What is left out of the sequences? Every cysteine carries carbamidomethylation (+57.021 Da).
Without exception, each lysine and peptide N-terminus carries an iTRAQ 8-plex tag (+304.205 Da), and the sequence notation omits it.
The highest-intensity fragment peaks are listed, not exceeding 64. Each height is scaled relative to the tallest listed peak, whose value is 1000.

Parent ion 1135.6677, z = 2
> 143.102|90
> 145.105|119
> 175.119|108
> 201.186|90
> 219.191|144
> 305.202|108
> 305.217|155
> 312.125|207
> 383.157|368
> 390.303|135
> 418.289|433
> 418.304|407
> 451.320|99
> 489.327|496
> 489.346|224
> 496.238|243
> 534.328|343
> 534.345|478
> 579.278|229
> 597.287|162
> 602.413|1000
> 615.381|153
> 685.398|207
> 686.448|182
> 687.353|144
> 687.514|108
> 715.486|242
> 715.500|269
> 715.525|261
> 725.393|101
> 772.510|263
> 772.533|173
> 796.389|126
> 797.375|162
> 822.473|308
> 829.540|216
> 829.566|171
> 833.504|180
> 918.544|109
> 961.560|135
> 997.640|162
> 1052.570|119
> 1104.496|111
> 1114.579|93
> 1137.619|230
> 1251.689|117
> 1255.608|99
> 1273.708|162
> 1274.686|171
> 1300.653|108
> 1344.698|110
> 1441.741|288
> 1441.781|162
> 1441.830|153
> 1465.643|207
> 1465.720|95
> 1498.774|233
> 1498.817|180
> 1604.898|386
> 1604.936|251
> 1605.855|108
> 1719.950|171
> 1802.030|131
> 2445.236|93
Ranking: {"LALLGGPAPNTGAALDFVLR": "99%"}
Molecular formula: C97[13C]7H172N27[15N]O28; Precursor mass error: +4.7 ppm; Organism: Felis catus; Observed mass: 2269.321 Da
Peak assignments: y1 at 175.119, intact tag at 305.217, a1 at 390.303, b1 at 418.304, b2 at 489.327, y4 at 534.345, b3 at 602.413, a4 at 687.514, b4 at 715.500, b5 at 772.533, b6 at 829.540, y7 at 833.504, y9 at 961.560, b8 at 997.640, y12 at 1273.708, y14 at 1441.781, y15 at 1498.817, b15-17 at 1604.936, b16-17 at 1719.950

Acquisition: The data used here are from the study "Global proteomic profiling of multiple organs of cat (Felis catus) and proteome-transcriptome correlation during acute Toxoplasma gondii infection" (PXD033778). Species: Felis catus. The sample: time: 7 days post-infection. The proteins underwent trypsin digestion. These spectra were measured on TripleTOF 5600.